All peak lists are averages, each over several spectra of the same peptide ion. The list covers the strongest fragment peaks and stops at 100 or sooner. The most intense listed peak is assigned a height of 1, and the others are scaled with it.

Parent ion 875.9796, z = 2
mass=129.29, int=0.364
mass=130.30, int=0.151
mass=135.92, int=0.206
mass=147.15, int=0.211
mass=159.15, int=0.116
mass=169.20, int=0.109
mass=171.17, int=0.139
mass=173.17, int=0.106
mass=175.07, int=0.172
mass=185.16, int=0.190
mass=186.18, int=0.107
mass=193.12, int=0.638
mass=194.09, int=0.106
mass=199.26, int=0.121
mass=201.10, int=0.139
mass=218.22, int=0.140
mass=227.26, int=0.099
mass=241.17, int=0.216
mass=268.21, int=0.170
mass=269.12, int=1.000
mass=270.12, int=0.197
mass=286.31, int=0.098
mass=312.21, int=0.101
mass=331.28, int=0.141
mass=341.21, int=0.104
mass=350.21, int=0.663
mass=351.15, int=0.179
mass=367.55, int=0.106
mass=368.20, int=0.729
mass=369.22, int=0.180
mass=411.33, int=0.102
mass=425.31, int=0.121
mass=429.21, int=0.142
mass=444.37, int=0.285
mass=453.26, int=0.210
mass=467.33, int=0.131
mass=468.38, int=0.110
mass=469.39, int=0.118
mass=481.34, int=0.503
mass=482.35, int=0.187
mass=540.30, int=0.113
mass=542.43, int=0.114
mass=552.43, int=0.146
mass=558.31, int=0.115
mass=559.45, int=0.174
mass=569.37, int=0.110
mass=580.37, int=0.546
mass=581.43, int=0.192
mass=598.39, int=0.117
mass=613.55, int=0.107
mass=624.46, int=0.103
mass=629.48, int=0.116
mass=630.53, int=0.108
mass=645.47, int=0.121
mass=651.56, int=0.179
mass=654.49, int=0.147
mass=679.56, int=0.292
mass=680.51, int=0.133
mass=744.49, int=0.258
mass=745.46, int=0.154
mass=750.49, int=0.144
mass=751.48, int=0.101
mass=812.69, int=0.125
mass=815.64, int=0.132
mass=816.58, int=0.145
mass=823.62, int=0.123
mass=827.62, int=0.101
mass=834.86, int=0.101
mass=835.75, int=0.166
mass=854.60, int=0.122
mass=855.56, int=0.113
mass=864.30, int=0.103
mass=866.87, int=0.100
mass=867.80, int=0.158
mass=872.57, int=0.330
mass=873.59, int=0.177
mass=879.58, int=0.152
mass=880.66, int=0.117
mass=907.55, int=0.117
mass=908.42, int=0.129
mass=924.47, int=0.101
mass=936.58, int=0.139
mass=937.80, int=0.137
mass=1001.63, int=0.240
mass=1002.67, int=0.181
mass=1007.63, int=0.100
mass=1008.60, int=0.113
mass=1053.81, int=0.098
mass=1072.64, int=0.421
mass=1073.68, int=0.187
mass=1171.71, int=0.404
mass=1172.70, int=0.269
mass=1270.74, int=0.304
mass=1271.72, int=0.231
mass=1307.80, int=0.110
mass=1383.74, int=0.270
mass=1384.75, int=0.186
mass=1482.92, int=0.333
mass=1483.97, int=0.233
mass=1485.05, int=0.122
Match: HMVIVVAEGAGQDLIAK [high]
Modified residues: none
Calculated mass: 1749.9447 Da
Intensity explained: 60%
Bond coverage: 14 of 16
Peak assignments:
| m/z | ion |
|---|---|
| 129.29 | y1-H2O |
| 147.15 | y1 |
| 218.22 | y2 |
| 241.17 | a2 |
| 269.12 | b2 |
| 331.28 | y3 |
| 350.21 | b3-H2O |
| 351.15 | b3-H2O isotope |
| 368.20 | b3 |
| 369.22 | b3 isotope |
| 444.37 | y4 |
| 453.26 | a4 |
| 481.34 | b4 |
| 482.35 | b4 isotope |
| 552.43 | a5 |
| 559.45 | y5 |
| 580.37 | b5 |
| 581.43 | b5 isotope |
| 679.56 | b6 |
| 680.51 | b6 isotope |
| 744.49 | y7 |
| 745.46 | y7 isotope |
| 750.49 | b7 |
| 815.64 | y8 |
| 872.57 | y9 |
| 873.59 | y9 isotope |
| 879.58 | b8 |
| 936.58 | b9 |
| 1001.63 | y10 |
| 1002.67 | y10 isotope |
| 1007.63 | b10 |
| 1072.64 | y11 |
| 1073.68 | y11 isotope |
| 1171.71 | y12 |
| 1172.70 | y12 isotope |
| 1270.74 | y13 |
| 1271.72 | y13 isotope |
| 1307.80 | b13 |
| 1383.74 | y14 |
| 1384.75 | y14 isotope |
| 1482.92 | y15 |
| 1483.97 | y15 isotope |

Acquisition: The biological source of the sample is Zea mays. Fragmentation was done with HCD. Fragment masses are of low resolution, good to about 0.5 m/z.